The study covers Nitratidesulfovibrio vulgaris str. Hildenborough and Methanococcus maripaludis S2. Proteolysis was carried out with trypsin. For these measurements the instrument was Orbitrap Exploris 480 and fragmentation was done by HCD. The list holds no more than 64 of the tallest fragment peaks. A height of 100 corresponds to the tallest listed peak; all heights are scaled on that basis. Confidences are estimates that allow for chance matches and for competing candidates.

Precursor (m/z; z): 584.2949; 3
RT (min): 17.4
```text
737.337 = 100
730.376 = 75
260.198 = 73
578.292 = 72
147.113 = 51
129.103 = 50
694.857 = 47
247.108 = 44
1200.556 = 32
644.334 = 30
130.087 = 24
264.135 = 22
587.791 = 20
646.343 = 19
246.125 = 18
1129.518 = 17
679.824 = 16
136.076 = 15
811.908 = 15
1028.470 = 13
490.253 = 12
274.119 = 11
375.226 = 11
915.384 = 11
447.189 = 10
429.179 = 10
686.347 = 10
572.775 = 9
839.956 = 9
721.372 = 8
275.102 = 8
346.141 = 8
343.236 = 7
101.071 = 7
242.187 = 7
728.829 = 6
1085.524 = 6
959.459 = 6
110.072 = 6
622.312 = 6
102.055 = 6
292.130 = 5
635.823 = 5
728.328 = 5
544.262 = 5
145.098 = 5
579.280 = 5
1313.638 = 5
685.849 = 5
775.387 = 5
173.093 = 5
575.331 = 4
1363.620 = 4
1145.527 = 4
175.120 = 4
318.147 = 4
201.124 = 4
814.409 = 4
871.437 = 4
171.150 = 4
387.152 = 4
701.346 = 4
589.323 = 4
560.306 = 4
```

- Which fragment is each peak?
  147.113,y1 +K
260.198,y2 +I
375.226,y3 +D
490.253,y4 +D
589.323,y5 +V
646.343,y6 +G
775.387,y7 +E
587.791,y10 2+ +REN
644.334,y11 2+ +I
694.857,y12 2+ +T
730.376,y13 2+ +A
811.908,y14 2+ +Y
292.130,b2 +QY
129.103,y1-H2O
130.087,y1-NH3
242.187,y2-H2O
579.280,y10-NH3 2+
635.823,y11-NH3 2+
685.849,y12-H2O 2+
686.347,y12-NH3 2+
721.372,y13-H2O 2+
274.119,b2-H2O
275.102,b2-NH3
346.141,b3-NH3
447.189,b4-NH3
959.459,b8-NH3
544.262,b9-H2O 2+
1145.527,b10-NH3
572.775,b10-H2O 2+
622.312,b11-H2O 2+
679.824,b12-H2O 2+
737.337,b13-H2O 2+
101.071,a1
264.135,a2
578.292,parent-H2O 3+
145.098,internal AT-CO
173.093,internal AT
387.152,internal GVDD
102.055,immonium E
136.076,immonium Y

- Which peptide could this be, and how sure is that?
  QYATIRENEGVDDIK
How sure: 0.99

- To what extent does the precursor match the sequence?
  A theoretical m/z of 584.2917 puts the error at +5.4 ppm.

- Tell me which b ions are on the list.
  b2.

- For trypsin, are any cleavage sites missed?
  1; cleavage was missed after R6.

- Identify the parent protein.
  AhpF family protein/thioredoxin reductase (DVU_0283, Q72FD1, Nitratidesulfovibrio vulgaris), residues 422 to 436.